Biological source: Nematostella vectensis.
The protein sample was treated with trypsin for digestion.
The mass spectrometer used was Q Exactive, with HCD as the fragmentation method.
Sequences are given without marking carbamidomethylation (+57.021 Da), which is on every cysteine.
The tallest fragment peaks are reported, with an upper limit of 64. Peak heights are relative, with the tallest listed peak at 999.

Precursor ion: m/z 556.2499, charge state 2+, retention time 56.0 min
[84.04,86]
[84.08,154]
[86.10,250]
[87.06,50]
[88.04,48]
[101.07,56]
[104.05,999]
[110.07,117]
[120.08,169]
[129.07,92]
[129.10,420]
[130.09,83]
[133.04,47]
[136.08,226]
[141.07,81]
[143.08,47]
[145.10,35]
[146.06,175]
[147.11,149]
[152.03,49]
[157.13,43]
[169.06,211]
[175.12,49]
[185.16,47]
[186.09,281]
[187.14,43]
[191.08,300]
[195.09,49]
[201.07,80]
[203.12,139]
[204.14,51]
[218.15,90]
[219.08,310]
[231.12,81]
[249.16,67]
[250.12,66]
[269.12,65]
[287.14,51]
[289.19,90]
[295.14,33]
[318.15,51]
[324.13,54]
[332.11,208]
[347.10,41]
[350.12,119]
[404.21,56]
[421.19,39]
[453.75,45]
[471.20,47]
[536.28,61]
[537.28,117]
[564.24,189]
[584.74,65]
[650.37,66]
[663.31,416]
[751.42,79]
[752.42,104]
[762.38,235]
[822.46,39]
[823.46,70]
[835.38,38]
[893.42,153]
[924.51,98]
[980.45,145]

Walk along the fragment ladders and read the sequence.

Converting the precursor at m/z 556.2499 (2+) to neutral mass gives 1110.485 Da.

y ladder, starting at 19.018 for water plus a proton, read from the C-terminus:
y1 147.11: +128.09 = K
y2 218.15: +71.04 = A
y3 289.19: +71.04 = A
y4 404.21: +115.02 = D
y5 564.24: +160.03 = C(+57.02)
y6 663.31: +99.07 = V
y7 762.38: +99.07 = V
y8 893.42: +131.04 = M
y9 980.45: +87.03 = S
Step from the last y ion to MH+: 131.04 = M

b series from the N-terminal end, starting value H+ (1.007):
b2 219.08: +218.07 = a gap that could be A + M(+15.99), or M + S
b3 350.12: +131.04 = M

Sequence matched: MSMVVCDAAK (theoretical mass 1110.487 Da).

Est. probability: 99%
Peaks accounted for:
104.05 → M immonium
129.10 → y1-H2O
663.31 → y6
219.08 → b2
191.08 → a2
762.38 → y7
332.11 → b3-H2O
564.24 → y5
84.08 → K-NH3 immonium
893.42 → y8
147.11 → y1
980.45 → y9
203.12 → internal MV-CO
350.12 → b3
218.15 → y2
289.19 → y3
130.09 → y1-NH3
231.12 → internal MV
201.07 → b2-H2O
404.21 → y4
318.15 → internal SMV
88.04 → D immonium
133.04 → C(cam) immonium
143.08 → internal AA
347.10 → internal CDA